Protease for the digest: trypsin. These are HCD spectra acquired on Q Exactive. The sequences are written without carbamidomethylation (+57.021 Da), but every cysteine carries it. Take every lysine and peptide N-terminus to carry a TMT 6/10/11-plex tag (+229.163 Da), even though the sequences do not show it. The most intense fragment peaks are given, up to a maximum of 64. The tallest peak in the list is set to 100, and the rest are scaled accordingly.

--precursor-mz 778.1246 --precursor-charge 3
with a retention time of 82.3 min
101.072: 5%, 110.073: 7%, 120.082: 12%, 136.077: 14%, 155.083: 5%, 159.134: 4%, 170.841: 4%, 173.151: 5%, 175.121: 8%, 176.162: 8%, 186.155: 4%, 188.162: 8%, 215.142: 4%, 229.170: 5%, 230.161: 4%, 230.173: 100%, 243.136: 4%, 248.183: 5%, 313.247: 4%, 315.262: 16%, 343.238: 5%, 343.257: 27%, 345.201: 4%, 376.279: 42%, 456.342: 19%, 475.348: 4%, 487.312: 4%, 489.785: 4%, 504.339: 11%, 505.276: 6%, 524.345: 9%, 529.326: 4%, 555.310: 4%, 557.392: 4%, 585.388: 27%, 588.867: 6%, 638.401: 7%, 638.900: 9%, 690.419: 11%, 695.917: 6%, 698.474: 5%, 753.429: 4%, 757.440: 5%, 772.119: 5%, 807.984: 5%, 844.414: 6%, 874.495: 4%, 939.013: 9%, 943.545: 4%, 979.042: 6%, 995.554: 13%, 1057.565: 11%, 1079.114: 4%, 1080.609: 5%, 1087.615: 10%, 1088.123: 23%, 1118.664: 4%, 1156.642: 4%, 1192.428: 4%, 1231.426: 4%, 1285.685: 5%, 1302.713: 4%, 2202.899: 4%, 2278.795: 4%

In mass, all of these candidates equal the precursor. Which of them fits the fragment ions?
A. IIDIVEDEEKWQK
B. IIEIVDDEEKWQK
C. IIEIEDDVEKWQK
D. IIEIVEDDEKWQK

(C)
How many b and y ions does each candidate match? 12 for A, 15 for B, 19 for C and 15 for D.

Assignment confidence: 99%
Fragment matches: 101.07 is imm Q | 215.14 is internal IE-CO | 230.17 is tag ion | 243.14 is internal IE | 315.26 is a1 | 343.26 is b1 | 376.28 is y1 | 456.34 is b2 | 487.31 is y2-NH3 | 504.34 is y2 | 524.35 is y4++ | 557.39 is a3 | 585.39 is b3 | 588.87 is y5++ | 638.40 is y6++ | 638.90 is y6++ 13C | 690.42 is y3 | 695.92 is y7++ | 698.47 is b4 | 753.43 is y8++ | 772.12 is parent-H2O+++ | 874.50 is y10++ | 939.01 is y11++ | 979.04 is b12++ | 995.55 is y12++ | 1057.57 is b7 | 1156.64 is b8 | 1285.69 is b9